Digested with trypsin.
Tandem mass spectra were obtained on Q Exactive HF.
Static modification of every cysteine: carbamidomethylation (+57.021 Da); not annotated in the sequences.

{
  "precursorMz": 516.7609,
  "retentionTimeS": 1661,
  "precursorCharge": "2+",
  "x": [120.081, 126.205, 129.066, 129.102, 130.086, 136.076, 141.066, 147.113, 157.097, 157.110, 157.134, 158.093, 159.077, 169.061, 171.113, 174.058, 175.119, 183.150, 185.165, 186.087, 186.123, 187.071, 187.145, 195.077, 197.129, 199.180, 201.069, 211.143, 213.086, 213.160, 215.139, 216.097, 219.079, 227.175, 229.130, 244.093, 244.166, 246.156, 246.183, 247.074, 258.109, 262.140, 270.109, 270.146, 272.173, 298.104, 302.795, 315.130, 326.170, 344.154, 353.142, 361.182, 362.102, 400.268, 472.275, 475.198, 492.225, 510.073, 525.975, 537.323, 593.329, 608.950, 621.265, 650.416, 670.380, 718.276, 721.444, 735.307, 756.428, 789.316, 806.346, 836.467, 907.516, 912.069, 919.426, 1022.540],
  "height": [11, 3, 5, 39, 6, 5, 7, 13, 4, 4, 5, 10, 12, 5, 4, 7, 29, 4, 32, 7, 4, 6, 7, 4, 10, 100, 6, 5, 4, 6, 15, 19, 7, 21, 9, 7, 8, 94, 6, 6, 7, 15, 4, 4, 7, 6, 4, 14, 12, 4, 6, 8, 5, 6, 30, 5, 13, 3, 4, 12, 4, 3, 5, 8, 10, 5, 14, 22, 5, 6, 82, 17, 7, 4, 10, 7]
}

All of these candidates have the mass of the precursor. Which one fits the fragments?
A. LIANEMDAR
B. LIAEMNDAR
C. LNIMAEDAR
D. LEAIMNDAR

A, namely LIANEMDAR. Counting the matched b and y ions gives 9 for A, 7 for B, 4 for C and 4 for D.

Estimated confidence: confident, 99%
Explained peaks: {"a2": 199.18, "y2": 246.16, "y7": 806.35, "y1": 175.12, "y6": 735.31, "b2": 227.18, "int. NE-CO": 216.10, "int. ANE": 315.13, "y4": 492.23, "int. DA-CO": 159.08, "y1-NH3": 158.09, "y8": 919.43, "y2-NH3": 229.13, "y3": 361.18, "int. AN": 186.09, "int. NE": 244.09, "int. MD-CO": 219.08, "int. DA": 187.07, "y7-NH3": 789.32, "int. MD": 247.07, "y6-NH3": 718.28, "y4-NH3": 475.20, "y5": 621.27, "y3-NH3": 344.15, "y1-H2O": 157.11}